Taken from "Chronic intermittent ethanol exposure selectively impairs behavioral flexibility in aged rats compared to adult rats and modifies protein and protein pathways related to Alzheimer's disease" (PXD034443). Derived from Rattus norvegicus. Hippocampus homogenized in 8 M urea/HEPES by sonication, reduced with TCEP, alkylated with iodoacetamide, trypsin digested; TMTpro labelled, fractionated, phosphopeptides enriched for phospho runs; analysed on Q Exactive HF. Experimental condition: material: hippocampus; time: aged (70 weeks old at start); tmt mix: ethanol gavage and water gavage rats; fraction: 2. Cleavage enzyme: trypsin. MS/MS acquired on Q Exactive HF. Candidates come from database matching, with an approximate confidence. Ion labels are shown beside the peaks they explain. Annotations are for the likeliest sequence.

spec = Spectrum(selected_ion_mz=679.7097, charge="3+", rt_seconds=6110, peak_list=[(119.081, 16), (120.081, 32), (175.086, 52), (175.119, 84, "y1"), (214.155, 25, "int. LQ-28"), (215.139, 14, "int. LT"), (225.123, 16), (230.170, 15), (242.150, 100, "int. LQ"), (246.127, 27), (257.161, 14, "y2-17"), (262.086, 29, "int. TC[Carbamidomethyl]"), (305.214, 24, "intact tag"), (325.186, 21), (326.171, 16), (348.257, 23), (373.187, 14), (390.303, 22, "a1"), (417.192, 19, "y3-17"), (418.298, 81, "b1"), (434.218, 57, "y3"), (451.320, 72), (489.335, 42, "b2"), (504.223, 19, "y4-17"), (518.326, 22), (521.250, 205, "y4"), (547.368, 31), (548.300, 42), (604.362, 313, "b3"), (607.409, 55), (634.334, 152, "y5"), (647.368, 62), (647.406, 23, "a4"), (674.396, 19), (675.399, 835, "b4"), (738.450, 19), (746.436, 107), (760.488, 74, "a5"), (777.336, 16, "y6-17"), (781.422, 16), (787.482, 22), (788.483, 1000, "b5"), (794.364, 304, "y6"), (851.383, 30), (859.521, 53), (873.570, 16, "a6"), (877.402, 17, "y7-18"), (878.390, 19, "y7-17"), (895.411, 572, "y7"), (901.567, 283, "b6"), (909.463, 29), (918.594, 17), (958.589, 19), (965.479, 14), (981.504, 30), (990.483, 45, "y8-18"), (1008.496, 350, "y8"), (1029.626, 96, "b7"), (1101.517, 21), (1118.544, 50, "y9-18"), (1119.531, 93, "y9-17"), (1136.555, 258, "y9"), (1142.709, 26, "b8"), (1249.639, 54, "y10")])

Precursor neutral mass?
Take the m/z, subtract 1.00728, multiply what remains by 3, and you get 2036.107 Da.

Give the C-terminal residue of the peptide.
R, that is, arginine.

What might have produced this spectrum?
[TMTpro]-IADALLQLTC[Carbamidomethyl]ISC[Carbamidomethyl]VR
Est. probability: 99%
Not ruled out: none found

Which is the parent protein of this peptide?
Inverted formin 2 (Inf2, A0ABK0LVR6), residues 117 to 131; the same sequence is also encoded elsewhere (other genes: 1).